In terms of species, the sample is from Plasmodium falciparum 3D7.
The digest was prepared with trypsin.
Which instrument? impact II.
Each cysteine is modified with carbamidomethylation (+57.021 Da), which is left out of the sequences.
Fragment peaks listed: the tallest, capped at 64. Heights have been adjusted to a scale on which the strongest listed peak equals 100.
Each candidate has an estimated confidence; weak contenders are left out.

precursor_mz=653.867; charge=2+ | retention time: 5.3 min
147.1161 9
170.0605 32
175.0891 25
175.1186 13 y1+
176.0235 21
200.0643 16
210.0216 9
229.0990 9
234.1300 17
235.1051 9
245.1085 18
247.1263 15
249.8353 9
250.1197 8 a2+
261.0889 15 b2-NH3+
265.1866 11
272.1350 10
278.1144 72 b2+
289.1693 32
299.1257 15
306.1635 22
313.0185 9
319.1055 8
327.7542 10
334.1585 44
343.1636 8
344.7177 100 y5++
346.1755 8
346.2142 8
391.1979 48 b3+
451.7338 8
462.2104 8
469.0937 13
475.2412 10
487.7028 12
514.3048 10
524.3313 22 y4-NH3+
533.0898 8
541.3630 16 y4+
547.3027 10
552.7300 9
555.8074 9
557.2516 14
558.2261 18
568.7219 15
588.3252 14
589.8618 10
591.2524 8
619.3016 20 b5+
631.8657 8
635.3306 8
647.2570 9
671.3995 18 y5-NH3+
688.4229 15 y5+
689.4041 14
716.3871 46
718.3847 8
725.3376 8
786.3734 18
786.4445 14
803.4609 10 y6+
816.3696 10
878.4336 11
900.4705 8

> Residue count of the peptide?
Number of residues: 10.

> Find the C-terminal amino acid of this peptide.
Arginine, written R.

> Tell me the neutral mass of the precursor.
1305.719 Da, the result of (m/z minus 1.00728) times 2.

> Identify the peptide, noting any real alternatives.
YNLIDFPLRR - almost certain, 99%

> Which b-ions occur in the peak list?
b2, b3 and b5.

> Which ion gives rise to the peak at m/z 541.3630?
The signal at m/z 541.3630 is annotated y4+: the last 4 residues (PLRR), charge 1+.